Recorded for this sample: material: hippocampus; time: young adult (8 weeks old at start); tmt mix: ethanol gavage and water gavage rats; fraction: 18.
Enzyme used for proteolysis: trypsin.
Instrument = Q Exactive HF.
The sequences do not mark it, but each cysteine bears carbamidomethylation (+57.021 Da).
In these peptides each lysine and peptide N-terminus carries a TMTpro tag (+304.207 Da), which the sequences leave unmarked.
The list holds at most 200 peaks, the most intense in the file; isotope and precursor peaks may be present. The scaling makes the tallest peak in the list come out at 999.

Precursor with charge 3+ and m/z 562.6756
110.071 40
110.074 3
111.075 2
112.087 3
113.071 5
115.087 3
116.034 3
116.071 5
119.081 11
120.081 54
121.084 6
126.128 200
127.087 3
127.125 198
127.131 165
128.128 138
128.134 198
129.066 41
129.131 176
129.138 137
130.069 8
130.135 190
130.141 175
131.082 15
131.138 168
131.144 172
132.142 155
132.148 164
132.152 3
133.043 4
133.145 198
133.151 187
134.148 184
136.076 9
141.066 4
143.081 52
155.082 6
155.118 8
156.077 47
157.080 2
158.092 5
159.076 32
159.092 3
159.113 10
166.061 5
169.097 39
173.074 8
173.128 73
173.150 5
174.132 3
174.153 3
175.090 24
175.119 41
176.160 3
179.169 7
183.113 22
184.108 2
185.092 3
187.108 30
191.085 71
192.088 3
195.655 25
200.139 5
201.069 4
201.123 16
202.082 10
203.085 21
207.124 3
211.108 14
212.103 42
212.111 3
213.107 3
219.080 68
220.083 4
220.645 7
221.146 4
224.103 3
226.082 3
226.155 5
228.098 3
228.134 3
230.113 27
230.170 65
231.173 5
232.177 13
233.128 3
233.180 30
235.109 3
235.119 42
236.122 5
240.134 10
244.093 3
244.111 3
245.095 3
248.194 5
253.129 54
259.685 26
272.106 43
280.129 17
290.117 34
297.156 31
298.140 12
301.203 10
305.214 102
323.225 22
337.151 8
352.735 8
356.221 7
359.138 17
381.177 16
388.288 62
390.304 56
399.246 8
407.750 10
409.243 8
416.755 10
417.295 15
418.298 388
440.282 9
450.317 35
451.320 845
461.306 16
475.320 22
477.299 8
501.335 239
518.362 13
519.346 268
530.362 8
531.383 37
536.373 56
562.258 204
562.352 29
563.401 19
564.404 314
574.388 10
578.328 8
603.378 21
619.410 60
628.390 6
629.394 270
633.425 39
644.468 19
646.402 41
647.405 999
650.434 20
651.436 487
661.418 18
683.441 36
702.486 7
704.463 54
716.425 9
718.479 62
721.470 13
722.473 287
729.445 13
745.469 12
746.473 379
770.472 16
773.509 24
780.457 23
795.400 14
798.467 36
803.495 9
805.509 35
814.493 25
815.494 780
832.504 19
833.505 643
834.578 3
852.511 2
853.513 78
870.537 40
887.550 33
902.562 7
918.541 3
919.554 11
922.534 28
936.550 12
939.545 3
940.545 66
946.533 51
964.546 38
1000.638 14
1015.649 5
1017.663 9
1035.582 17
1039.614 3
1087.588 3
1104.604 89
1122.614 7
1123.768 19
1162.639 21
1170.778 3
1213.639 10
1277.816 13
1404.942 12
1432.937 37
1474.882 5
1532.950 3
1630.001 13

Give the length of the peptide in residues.
10 residues.

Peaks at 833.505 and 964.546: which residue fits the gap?
The gap amounts to 131.041; the matching residue is methionine (M) at residue mass 131.040.

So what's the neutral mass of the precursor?
1685.005 Da, from (m/z − 1.00728) × 3.

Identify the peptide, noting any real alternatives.
1. ITQVSMASLK, 99%

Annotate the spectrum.
647.405	b3
451.320	y1
815.494	b5-H2O
833.505	b5
651.436	y3
418.298	b1
746.473	b4
564.404	y2
722.473	y4
629.394	b3-H2O
519.346	b2
501.335	b2-H2O
126.128	reporter ion
133.145	reporter ion
128.134	reporter ion
127.125	reporter ion
130.135	reporter ion
133.151	reporter ion
134.148	reporter ion
129.131	reporter ion
130.141	reporter ion
131.144	reporter ion
131.138	reporter ion
127.131	reporter ion
132.148	reporter ion
132.142	reporter ion
128.128	reporter ion
129.138	reporter ion
305.214	tag ion
1104.604	b8-H2O
853.513	y5
173.128	SL-CO internal
191.085	SM-CO internal
219.080	SM internal
940.545	y6
718.479	a4
619.410	a3
390.304	a1
704.463	y4-H2O
946.533	b6-H2O
272.106	SMA-H2O internal
212.103	TQ-H2O internal
169.097	VS-H2O internal
633.425	y3-H2O
964.546	b6
805.509	a5
290.117	SMA internal
159.076	AS internal
187.108	VS internal
922.534	y6-H2O
230.113	TQ internal
175.090	MA-CO internal
183.113	SL-H2O internal
203.085	MA internal
1035.582	b7
201.123	SL internal
131.082	AS-CO internal
729.445	b4-NH3
936.550	a6
159.113	VS-CO internal
352.735	y4-H2O 2+
1122.614	b8
200.139	QV-CO internal
141.066	AS-H2O internal
201.069	SM-H2O internal
220.083	SM internal 13C
1039.614	y7
228.134	QV internal
132.152	reporter ion
174.132	SL-CO internal 13C
213.107	TQ-H2O internal 13C
192.088	SM-CO internal 13C

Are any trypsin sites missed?
No site was missed.